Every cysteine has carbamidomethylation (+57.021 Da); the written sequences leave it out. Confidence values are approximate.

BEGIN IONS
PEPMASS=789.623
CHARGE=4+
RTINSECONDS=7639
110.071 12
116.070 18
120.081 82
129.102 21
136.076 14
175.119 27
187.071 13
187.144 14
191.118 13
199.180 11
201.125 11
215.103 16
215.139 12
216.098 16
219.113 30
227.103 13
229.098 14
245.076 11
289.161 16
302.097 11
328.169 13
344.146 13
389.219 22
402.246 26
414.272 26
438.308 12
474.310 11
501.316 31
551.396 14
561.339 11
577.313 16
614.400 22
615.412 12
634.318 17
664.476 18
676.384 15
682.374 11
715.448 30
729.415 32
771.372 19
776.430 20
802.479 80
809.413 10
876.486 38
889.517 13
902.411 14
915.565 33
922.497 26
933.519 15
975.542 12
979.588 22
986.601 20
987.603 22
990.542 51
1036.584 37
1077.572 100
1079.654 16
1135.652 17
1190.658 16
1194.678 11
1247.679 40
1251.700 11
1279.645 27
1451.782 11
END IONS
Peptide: VDEFVTGNLSFDQINQAFDLMHSGDSIR
Posterior probability: 60%
Observed mass: 3154.463 Da
Peak annotations: y1 = 175.12, y6 = 634.32, y7 = 771.37, y8 = 902.41, b2 = 215.10, b3 = 344.15, Imm-H = 110.07, Imm-F = 120.08
Probable co-eluting peptide: KPLVIIAEDVDGEALSTLVLNR (3+, m/z 789.11): y2 = 289.16, y3 = 402.25, b4 = 438.31, y4 = 501.32, b5 = 551.40, y5 = 614.40, b6 = 664.48, y6 = 715.45, y7 = 802.48, y8 = 915.57, b9 = 979.59, y9 = 986.60

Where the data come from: The sample was prepared from Mus musculus. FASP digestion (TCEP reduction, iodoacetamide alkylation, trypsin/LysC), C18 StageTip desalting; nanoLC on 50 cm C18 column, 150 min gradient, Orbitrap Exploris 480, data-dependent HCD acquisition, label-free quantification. The peptides come from proteins digested with trypsin. The instrument was Orbitrap Exploris 480, and the fragmentation method was HCD.